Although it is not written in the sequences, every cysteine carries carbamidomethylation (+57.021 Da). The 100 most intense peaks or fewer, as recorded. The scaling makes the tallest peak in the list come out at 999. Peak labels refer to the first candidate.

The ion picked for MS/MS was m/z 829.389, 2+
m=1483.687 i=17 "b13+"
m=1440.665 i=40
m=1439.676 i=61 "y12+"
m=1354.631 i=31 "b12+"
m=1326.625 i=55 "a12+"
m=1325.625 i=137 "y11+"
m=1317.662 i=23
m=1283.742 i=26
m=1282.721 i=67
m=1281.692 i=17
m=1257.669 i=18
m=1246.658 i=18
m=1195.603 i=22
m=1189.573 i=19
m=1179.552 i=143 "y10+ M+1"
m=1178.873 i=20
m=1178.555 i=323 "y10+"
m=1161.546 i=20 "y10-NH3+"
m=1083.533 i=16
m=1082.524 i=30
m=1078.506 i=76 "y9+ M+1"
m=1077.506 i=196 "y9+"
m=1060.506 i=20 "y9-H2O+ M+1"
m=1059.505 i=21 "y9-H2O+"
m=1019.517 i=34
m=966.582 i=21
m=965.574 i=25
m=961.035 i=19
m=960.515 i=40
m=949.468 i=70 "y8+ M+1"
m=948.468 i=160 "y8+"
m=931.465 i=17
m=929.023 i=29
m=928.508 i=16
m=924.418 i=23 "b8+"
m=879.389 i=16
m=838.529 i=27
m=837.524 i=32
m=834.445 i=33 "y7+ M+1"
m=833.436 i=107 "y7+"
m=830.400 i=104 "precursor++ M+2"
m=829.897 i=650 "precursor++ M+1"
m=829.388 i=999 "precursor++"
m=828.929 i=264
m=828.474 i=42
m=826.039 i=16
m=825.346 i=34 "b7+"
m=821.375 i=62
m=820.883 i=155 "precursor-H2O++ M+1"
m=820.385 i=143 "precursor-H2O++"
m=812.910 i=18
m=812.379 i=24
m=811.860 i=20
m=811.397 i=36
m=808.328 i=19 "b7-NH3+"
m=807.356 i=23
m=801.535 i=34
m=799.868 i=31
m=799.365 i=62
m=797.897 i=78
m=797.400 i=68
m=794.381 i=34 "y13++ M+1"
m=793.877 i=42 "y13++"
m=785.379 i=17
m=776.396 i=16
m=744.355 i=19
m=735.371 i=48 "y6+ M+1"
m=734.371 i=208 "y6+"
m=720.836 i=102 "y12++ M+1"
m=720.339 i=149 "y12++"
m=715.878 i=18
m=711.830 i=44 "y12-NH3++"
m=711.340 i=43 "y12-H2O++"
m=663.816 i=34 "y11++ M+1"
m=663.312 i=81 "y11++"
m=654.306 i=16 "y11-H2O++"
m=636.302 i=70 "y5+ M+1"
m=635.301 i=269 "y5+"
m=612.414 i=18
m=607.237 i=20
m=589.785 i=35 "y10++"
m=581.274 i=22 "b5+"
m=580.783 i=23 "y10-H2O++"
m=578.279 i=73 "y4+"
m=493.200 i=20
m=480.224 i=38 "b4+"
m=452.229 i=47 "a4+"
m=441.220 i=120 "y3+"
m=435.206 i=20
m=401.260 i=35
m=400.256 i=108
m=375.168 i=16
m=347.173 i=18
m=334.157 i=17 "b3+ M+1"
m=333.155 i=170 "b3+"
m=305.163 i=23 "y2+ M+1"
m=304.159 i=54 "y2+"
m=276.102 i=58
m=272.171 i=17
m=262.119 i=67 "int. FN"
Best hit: AFNFTEDVVGHHER [0.99]
Monoisotopic mass: 1656.7645 Da
Matched intensity: 75%
Backbone bonds with an ion: 13 of 13

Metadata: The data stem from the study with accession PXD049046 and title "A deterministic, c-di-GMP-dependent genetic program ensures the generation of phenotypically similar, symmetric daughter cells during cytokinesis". The sample derives from Myxococcus xanthus. The enzyme used for digestion was trypsin. Spectra were acquired by HCD fragmentation; the instrument was Orbitrap Exploris 480.